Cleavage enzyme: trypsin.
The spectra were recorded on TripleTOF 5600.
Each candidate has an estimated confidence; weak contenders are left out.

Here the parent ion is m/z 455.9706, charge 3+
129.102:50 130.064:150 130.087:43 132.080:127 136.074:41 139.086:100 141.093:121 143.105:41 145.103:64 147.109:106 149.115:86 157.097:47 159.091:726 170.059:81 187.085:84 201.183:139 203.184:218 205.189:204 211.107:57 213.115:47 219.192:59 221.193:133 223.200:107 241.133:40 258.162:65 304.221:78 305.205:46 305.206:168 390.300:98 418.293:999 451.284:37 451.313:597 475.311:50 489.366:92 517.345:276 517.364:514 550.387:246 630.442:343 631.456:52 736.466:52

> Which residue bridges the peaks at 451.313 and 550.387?
Observed difference: 99.074. Matching residue: valine (V). Residue mass: 99.068.

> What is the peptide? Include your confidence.
(+304.21)-IVLADVK(+304.21) 0.95

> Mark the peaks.
390.300 [a1] | 418.293 [b1] | 451.313 [y1] | 489.366 [a2] | 517.364 [b2] | 550.387 [y2] | 630.442 [b3]

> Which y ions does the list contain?
y1 and y2.

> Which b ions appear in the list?
b1, b2 and b3.

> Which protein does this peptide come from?
RNA-binding protein PNO1 (PNO1, A0ABI7YYK9), residues 202 to 208.

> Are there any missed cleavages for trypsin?
No site was missed.